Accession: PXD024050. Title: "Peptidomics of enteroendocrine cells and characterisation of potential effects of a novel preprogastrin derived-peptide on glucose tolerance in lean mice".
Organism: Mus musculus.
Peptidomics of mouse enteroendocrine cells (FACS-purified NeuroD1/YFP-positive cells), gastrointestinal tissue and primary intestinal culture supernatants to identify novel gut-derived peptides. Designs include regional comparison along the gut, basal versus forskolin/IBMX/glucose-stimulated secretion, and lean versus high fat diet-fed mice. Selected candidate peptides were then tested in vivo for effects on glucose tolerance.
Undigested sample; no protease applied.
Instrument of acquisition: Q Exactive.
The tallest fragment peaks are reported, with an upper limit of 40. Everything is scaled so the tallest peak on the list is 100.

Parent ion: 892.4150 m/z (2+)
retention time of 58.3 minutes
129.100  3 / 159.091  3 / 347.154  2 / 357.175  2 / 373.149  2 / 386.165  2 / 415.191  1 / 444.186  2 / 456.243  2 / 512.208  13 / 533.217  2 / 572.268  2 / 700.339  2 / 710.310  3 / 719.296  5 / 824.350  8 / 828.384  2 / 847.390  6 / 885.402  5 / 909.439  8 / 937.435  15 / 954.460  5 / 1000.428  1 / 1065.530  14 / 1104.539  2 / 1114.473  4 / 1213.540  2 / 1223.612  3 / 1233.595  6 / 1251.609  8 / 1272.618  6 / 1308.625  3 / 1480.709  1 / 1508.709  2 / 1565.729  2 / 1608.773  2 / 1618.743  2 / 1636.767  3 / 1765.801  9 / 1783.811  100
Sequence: (-17.03)-QERDPTNIKWGEAGAE
How sure: near certain, 99%
Modifications: cyclisation to pyroglutamate on the N-terminus | Formula: C76H114N22O28 | Error: -1.0 ppm | Measured neutral mass: 1782.815 Da
Ion assignments:
- y4, 347.154
- y6, 533.217
- y7, 719.296
- y8, 847.390
- y12, 1272.618
- b4, 512.208
- b6, 710.310
- b7, 824.350
- b8, 937.435
- b9, 1065.530
- b10, 1251.609
- b11, 1308.625
- b13, 1508.709
- b14, 1565.729
- b15, 1636.767
- y8-18^2, 415.191
- y15-17^2, 828.384
- b10-18, 1233.595
- b15-18, 1618.743
- a8, 909.439
- a10, 1223.612
- a13, 1480.709
- a15, 1608.773
- parent, 1783.811
- int WGE, 373.149
- int WGEA, 444.186
- Imm-W, 159.091